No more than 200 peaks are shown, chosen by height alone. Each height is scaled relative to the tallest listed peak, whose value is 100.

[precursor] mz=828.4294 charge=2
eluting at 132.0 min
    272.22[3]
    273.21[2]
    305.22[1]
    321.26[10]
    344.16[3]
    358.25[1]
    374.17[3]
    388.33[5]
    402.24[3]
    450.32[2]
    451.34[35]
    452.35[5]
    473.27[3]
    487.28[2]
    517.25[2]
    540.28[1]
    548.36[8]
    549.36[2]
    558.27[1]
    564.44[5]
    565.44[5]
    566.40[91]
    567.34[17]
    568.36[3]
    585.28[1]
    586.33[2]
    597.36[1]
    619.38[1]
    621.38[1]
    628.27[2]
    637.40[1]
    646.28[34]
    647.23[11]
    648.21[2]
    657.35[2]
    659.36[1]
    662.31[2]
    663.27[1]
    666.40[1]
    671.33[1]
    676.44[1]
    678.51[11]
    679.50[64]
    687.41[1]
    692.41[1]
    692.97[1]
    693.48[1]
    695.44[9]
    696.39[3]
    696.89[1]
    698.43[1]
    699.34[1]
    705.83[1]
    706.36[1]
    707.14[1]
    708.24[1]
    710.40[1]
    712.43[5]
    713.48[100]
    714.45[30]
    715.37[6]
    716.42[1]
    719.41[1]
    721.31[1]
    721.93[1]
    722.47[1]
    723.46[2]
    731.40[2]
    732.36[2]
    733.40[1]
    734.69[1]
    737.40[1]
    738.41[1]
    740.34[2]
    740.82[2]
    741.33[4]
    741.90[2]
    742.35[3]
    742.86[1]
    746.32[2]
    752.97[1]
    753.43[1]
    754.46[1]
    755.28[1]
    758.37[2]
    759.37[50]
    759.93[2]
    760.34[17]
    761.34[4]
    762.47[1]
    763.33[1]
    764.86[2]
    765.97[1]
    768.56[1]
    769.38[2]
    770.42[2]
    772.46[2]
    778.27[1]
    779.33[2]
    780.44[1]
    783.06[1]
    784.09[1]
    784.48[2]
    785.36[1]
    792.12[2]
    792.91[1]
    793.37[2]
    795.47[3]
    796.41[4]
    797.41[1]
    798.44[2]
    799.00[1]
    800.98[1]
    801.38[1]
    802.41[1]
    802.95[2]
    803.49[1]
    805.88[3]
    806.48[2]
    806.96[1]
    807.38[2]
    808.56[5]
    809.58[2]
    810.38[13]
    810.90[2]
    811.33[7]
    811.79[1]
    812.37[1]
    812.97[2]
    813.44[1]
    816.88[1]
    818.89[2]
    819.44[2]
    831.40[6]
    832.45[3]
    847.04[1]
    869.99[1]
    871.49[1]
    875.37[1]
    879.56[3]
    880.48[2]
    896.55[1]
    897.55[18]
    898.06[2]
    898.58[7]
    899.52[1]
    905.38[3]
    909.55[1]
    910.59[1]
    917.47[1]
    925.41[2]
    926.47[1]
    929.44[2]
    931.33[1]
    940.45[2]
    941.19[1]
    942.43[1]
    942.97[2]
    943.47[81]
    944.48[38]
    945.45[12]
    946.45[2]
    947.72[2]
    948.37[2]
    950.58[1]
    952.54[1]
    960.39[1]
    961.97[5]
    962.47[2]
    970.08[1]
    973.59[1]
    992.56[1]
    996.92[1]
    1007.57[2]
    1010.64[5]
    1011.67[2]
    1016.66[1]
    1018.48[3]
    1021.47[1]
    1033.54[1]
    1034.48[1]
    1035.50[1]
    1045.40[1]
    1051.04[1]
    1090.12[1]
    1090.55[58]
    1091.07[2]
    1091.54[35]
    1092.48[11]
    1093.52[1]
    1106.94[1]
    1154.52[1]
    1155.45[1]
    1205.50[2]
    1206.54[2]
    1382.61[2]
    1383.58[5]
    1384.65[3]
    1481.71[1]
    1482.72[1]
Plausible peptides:
* (ac)-MVEDELALFDK(tmtpro) | 99%
Mods: acetylation on the N-terminus and a TMTpro tag on K11
Formula: C68[13C]7H119N13[15N]2O24S
Calculated monoisotopic mass: 1654.8449 Da
Explained intensity: 57%
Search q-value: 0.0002
Source protein: Kinetochore protein Spc25 (SPC25, Q9HBM1)
Location: 1-11
Organism: Homo sapiens
Measured neutral mass: 1654.844 Da
Order not fixed by the main ion series: M1-E3, A7-L8
Peak labels: a3 at 374.17, b3 at 402.24, y1 at 451.34, y1 M+1 at 452.35, b4 at 517.25, y2-H2O at 548.36, y2 at 566.40, y2 M+1 at 567.34, b5 at 646.28, b5 M+1 at 647.23, y3-H2O at 695.44, y3 at 713.48, y3 M+1 at 714.45, b6-H2O at 741.33, b6 at 759.37, y4-H2O at 808.56, y4-H2O M+1 at 809.58, prec-H2O 2+ at 819.44, y5-H2O at 879.56, y5-H2O M+1 at 880.48, y5 at 897.55, b8 at 943.47, b8 M+1 at 944.48, y6 at 1010.64, y6 M+1 at 1011.67, b9 at 1090.55

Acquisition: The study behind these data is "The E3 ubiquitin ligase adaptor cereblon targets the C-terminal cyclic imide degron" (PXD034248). The sample analysed here came from Homo sapiens. Proteolysis was carried out with trypsin. Fragmented by CID. MS2 resolution: low (0.5 m/z tolerance).